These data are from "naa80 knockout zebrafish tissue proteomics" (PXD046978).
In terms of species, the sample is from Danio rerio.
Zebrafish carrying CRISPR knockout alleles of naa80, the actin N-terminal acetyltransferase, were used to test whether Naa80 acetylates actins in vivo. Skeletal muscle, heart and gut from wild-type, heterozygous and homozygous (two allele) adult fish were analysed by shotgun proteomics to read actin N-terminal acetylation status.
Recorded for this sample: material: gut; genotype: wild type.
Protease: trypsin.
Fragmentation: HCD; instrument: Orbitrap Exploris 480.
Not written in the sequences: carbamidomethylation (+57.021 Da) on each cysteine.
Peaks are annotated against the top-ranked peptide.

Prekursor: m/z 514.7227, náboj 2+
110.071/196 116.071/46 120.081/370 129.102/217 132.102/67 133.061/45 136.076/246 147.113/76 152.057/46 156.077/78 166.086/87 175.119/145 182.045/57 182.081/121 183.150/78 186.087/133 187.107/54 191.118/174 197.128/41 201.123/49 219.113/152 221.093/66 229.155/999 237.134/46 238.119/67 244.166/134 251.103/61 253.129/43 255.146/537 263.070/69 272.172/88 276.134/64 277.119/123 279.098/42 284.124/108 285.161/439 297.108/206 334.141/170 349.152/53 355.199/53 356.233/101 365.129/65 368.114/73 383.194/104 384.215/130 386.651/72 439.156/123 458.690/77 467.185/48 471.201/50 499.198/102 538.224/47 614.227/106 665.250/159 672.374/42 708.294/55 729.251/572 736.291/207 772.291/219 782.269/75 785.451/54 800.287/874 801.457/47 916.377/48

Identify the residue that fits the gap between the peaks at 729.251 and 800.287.
Gap of 71.036 observed, consistent with residue mass 71.037 for alanine (A).

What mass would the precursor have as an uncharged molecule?
1027.431 Da, where the mass equals 2 times (m/z − 1.00728).

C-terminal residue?
Leucine or isoleucine [L/I].

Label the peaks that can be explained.
y1 132.102; y2 229.155; b2 263.070; b4 499.198; b5 614.227; b6 729.251; b6++ 365.129; b7 800.287; b6-CH4SO 665.250; b7-CH4SO 736.291; a3 334.141; a4 471.201; a7 772.291; DAP internal 284.124; HDDA internal 439.156; imm(H) 110.071

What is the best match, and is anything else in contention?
{"DM(+15.99)VHDDAPL": "confident, 99%"}

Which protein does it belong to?
Vitellogenin 4 precursor (vtg4, A0A8M1NAN4), residues 323 to 331 (shared; other genes: 1).

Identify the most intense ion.
The peak at m/z 229.155 is assigned to y2, which represents the last 2 residues (PL), charge 1+.